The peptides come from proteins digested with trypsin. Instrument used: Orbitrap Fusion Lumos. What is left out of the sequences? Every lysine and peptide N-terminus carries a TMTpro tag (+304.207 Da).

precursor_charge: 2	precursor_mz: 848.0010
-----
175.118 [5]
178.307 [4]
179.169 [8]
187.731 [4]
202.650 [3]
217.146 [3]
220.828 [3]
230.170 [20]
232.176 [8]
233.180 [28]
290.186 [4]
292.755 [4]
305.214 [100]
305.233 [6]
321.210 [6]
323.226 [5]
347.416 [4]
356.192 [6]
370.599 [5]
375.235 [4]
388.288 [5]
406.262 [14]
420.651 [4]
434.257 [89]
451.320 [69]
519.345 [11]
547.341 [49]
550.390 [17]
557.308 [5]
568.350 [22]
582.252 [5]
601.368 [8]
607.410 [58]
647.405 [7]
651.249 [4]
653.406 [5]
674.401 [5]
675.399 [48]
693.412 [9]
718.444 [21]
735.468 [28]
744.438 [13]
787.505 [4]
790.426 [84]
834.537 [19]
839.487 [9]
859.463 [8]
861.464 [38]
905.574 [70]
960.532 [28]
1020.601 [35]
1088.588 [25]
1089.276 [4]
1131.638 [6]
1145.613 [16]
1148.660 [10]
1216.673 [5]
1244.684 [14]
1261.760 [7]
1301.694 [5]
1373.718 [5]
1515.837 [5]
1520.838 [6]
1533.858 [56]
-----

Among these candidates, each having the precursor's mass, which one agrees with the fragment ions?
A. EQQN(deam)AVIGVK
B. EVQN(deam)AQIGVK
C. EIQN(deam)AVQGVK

Choice C, EIQN(deam)AVQGVK. Per candidate, the matched b and y ions number 8 for A, 8 for B and 17 for C.

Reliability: confident
Annotated peaks:
whole tag 305.21
int. AVQG 356.19
a1 406.26
b1 434.26
y1 451.32
a2 519.35
b2 547.34
y2 550.39
y3 607.41
a3 647.41
b3 675.40
y4-NH3 718.44
y4 735.47
b4 790.43
y5 834.54
precursor-NH3++ 839.49
b5 861.46
y6 905.57
b6 960.53
y7 1020.60
b7 1088.59
y8-NH3 1131.64
b8 1145.61
y8 1148.66
b9 1244.68